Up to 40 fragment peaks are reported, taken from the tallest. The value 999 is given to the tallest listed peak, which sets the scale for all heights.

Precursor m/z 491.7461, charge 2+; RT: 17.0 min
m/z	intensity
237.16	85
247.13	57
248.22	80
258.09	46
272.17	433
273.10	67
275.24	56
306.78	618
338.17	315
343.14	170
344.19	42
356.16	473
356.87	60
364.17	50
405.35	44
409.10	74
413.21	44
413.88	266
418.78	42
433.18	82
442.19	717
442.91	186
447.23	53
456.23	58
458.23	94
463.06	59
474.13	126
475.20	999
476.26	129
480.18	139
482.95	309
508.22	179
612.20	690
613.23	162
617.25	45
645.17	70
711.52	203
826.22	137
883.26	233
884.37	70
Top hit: VGDVHHYR
ID confidence: confident
Modified residues: none | Chemical formula: C43H63N15O12 | Matched intensity: 84% | Bonds covered: 6 of 7 | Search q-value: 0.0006 | Protein: 3'-5' exoribonuclease YhaM (yhaM, O07521) | Protein positions: 70-77 | Neutral mass: 981.478 Da | Residues the ladder does not order: Y7-R8
Annotation:
m/z 475.20: y3+
m/z 442.19: y7++
m/z 612.20: y4+
m/z 306.78: y4++
m/z 356.16: y5++
m/z 272.17: b3+
m/z 338.17: y2+
m/z 482.95: prec-H2O++
m/z 413.88: y6++
m/z 883.26: y7+
m/z 711.52: y5+
m/z 508.22: b5+
m/z 343.14: a4+
m/z 613.23: y4+ isotope
m/z 480.18: a5+
m/z 826.22: y6+
m/z 476.26: y3+ isotope
m/z 458.23: y3-NH3+
m/z 433.18: y7-H2O++
m/z 645.17: b6+
m/z 884.37: y7+ isotope
m/z 617.25: a6+

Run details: Sample: Bacillus subtilis subsp. subtilis NCIB 3610 = ATCC 6051 = DSM 10. Conditions of this sample: strain: NCIB 3610; material: pellicle biofilm cells; time: 28 h. Digestion protease: trypsin. How were the ions fragmented? By HCD. Fragment masses are of low resolution, good to about 0.5 m/z.